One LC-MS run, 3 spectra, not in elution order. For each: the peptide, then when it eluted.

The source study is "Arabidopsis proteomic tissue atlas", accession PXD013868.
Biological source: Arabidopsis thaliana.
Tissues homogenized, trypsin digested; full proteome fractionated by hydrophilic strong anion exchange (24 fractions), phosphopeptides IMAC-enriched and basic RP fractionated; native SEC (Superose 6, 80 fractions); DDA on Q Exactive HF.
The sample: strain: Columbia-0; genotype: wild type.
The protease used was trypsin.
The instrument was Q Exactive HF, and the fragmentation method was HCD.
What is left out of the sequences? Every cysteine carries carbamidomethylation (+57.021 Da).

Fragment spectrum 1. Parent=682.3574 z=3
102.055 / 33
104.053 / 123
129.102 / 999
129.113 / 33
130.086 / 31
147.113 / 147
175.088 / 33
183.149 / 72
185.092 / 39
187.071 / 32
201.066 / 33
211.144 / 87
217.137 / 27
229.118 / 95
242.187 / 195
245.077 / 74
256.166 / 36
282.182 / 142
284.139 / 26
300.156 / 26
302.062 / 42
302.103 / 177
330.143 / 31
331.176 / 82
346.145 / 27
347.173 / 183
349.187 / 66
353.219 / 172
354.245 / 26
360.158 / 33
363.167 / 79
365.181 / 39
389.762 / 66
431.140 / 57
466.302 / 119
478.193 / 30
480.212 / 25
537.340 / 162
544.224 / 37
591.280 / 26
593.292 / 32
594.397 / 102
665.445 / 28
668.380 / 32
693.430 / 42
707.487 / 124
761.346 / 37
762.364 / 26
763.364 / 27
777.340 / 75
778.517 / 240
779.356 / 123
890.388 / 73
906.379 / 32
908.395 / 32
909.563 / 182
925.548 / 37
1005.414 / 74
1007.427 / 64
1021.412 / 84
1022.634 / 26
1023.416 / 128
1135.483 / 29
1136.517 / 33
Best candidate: IKPLAALAMIDEGELDW[Dioxidation]K (prob. 90%)
Peak assignments: y1 (147.113) | y2 (365.181) | y3 (480.212) | y4 (593.292) | y6 (779.356) | y7 (908.395) | y8 (1023.416) | y9 (1136.517) | b2 (242.187) | b6 (594.397) | b7 (707.487) | b7²⁺ (354.245) | b8 (778.517) | b8²⁺ (389.762) | b9 (909.563) | b10 (1022.634) | y1-H2O (129.102) | y1-NH3 (130.086) | y2-H2O (347.173) | y6-H2O (761.346) | y7-H2O (890.388) | y8-H2O (1005.414) | internal LAA (256.166) | internal PLA (282.182) | internal GEL (300.156) | internal PLAA (353.219) | internal MID (360.158) | internal DEGE (431.140) | internal PLAAL (466.302) | internal PLAALA (537.340) | imm E (102.055) | imm M (104.053)
Recorded at 110.6 min

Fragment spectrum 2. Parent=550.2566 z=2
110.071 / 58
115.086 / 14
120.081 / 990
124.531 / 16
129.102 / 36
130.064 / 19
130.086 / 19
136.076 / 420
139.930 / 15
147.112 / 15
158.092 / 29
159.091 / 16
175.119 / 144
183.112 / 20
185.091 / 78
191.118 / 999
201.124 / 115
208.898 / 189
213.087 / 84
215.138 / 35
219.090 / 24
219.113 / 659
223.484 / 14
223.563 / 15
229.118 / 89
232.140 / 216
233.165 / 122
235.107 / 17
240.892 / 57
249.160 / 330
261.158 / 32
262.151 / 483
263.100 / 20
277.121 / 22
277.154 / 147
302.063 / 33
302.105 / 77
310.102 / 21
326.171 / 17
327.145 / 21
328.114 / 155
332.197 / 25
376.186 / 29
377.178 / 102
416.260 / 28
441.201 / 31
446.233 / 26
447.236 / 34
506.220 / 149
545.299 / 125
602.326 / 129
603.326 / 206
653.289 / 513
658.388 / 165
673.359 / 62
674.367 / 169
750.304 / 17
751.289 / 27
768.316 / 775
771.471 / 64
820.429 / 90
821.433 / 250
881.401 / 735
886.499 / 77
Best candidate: AFLDFEDSR (prob. 99%)
Peak assignments: y1 (175.119) | y2 (262.151) | y3 (377.178) | y4 (506.220) | y5 (653.289) | y5²⁺ (327.145) | y6 (768.316) | y7 (881.401) | y7²⁺ (441.201) | b2 (219.113) | b3 (332.197) | y1-NH3 (158.092) | y6-H2O (750.304) | y6-NH3 (751.289) | a2 (191.118) | internal LD-CO (201.124) | internal LD (229.118) | internal FL-CO (233.165) | internal DF-CO (235.107) | internal FL (261.158) | internal DF (263.100) | internal FLD (376.186) | imm F (120.081)
Recorded at 77.9 min

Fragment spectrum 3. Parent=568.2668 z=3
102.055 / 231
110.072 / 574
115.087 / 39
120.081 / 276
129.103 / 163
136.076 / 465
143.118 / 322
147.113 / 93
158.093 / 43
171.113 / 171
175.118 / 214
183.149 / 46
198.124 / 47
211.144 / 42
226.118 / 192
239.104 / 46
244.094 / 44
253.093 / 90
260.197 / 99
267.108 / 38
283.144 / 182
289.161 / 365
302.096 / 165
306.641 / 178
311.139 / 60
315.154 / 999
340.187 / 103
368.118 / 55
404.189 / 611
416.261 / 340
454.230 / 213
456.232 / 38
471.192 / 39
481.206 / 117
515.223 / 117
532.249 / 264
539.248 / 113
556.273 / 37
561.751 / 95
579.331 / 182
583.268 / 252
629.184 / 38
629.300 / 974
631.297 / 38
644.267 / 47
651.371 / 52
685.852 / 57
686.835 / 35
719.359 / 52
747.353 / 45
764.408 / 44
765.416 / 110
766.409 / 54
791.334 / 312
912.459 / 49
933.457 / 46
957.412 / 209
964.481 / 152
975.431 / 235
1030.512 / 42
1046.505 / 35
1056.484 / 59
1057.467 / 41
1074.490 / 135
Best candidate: FYLDHDPSVPQN[Deamidated]GGR (prob. 99%)
Peak assignments: y1 (175.118) | y3 (289.161) | y4 (404.189) | y5 (532.249) | y6 (629.300) | y6²⁺ (315.154) | y9 (912.459) | b2 (311.139) | b4 (539.248) | b6 (791.334) | b8 (975.431) | b9 (1074.490) | y1-NH3 (158.093) | y5-NH3 (515.223) | y6-NH3²⁺ (306.641) | b8-H2O (957.412) | b9-H2O (1056.484) | a2 (283.144) | internal PQ-CO (198.124) | internal PQ (226.118) | internal QN[Deamidated] (244.094) | internal DH (253.093) | internal DHD (368.118) | internal LDHD (481.206) | imm H (110.072) | imm F (120.081) | imm Y (136.076)
Recorded at 55.3 min